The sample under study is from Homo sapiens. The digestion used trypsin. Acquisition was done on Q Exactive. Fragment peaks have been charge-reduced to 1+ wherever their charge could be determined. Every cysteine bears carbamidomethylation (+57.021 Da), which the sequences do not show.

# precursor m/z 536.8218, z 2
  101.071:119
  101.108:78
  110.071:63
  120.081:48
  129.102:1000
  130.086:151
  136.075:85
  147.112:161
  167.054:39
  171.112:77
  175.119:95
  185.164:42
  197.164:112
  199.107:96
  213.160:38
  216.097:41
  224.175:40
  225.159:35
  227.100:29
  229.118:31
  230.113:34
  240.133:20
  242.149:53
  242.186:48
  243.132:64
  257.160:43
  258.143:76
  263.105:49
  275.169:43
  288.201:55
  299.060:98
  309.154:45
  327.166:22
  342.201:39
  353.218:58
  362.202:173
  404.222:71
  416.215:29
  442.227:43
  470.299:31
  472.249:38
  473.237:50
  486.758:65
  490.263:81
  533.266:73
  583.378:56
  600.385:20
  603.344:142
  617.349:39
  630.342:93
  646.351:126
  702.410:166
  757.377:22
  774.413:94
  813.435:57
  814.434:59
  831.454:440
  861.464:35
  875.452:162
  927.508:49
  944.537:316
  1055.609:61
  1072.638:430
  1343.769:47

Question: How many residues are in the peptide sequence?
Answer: Length: 9 residues.

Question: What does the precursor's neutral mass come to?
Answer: 1071.629 Da; that is (m/z − 1.00728) times 2.

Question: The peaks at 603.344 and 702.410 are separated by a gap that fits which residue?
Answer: Measured gap 99.066 versus residue mass 99.068: a match to valine (V).

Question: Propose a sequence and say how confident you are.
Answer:
* KLEVLQSQK: 0.99

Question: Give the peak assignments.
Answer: 147.112 y1 | 275.169 y2 | 362.202 y3 | 490.263 y4 | 603.344 y5 | 702.410 y6 | 831.454 y7 | 944.537 y8 | 242.186 b2 | 470.299 b4 | 583.378 b5 | 129.102 y1-H2O | 130.086 y1-NH3 | 257.160 y2-H2O | 258.143 y2-NH3 | 472.249 y4-H2O | 473.237 y4-NH3 | 814.434 y7-NH3 | 927.508 y8-NH3 | 224.175 b2-H2O | 225.159 b2-NH3 | 353.218 b3-H2O | 101.108 a1 | 1072.638 precursor | 342.201 LEV internal | 101.071 imm(Q)

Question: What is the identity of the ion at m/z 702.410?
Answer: m/z 702.410 represents y6, namely the last 6 residues (VLQSQK), charge 1+.

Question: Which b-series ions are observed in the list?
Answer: b2, b4 and b5.